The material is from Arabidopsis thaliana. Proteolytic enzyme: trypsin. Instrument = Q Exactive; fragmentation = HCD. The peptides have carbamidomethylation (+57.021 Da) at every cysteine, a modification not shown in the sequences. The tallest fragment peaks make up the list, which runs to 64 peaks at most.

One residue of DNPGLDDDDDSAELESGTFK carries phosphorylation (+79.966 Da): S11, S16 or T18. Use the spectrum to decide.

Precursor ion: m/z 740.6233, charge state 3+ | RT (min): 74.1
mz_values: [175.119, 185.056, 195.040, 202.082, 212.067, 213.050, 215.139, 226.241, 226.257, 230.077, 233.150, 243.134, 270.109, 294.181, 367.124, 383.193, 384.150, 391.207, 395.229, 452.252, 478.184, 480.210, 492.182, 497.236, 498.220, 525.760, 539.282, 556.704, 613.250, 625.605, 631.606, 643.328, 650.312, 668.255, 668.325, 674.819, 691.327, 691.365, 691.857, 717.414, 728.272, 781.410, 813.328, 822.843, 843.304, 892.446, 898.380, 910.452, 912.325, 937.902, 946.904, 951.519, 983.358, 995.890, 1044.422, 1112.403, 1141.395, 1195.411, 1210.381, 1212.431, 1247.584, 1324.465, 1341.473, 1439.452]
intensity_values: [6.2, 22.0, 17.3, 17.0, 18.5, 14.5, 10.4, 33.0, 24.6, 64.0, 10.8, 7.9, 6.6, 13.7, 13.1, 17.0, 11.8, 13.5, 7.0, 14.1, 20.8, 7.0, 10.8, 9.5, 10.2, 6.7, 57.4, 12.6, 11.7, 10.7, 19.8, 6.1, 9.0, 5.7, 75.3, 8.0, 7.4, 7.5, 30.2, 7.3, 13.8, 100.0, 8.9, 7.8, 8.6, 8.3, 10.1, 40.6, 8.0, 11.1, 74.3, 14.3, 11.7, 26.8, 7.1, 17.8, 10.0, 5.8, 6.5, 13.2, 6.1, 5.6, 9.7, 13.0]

The position is S11, as in DNPGLDDDDDS[Phospho]AELESGTFK. Placement on S11 fits y5 at 539.282, y6 at 668.325 and y7 at 781.410; placement on S16 does not. On the basis of y5 at 539.282, y6 at 668.325 and y7 at 781.410, the site that fits is S11, not T18.

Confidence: 0.99
Marked peaks:
- a2, 202.08
- b2-H2O, 212.07
- b2-NH3, 213.05
- int(EL-CO), 215.14
- b2, 230.08
- int(EL), 243.13
- y2, 294.18
- b4-NH3, 367.12
- int(PGLD), 383.19
- b4, 384.15
- y7(2+), 391.21
- y3, 395.23
- y4, 452.25
- b5-NH3, 480.21
- b5, 497.24
- int(PGLDD), 498.22
- y10-H3PO4(2+), 525.76
- y5, 539.28
- int(PGLDDD), 613.25
- y6-H2O, 650.31
- y6, 668.33
- y7, 781.41
- y15-H3PO4(2+), 813.33
- y8-H2O, 892.45
- y17-H3PO4(2+), 898.38
- y8, 910.45
- y18-H3PO4(2+), 946.90
- y18(2+), 995.89
- b11-H3PO4, 1141.40
- b12-H3PO4, 1212.43
- b13-H3PO4, 1341.47
- b13, 1439.45